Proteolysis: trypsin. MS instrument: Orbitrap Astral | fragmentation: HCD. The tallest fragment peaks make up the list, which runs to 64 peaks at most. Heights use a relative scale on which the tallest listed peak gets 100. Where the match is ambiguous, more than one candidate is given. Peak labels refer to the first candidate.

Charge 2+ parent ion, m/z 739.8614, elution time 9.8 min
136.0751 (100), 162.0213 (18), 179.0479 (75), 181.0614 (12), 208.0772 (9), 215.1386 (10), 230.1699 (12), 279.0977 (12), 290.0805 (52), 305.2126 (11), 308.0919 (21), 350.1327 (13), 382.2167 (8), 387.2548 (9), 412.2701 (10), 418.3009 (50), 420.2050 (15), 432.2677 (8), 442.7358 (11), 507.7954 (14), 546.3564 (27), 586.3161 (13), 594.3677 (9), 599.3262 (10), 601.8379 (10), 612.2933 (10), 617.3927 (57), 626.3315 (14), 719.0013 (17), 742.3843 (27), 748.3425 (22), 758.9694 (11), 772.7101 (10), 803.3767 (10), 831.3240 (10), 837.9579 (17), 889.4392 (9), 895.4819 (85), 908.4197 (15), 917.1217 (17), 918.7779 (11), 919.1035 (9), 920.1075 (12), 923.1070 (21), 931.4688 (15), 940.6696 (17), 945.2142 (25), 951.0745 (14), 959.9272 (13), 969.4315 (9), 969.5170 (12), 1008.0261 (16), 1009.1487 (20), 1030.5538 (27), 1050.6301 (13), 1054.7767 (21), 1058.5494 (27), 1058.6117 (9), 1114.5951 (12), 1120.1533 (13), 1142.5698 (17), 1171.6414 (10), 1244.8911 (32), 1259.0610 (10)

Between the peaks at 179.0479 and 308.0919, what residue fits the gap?
It works out to 129.0440, which fits glutamate (E) (residue mass 129.0426).

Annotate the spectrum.
imm(Y) (136.0751), b(5) (895.4819), y(1) (179.0479), b(3) (617.3927), y(2)-H2O (290.0805), b(1) (418.3009), b(6) (1058.5494), b(2) (546.3564), a(6) (1030.5538), y(2) (308.0919), internal AYD (350.1327), internal YD (279.0977), intact tag (305.2126), b(7) (1171.6414)

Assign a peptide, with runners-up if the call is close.
(+304.21)-IQAYDYLEC(+57.02)
Match confidence: 0.99

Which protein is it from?
Rho-related GTP-binding protein RhoB (RHOB, P62745), residues 151 to 159.

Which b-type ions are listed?
b1, b2, b3, b5, b6 and b7.

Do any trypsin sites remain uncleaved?
The peptide contains none.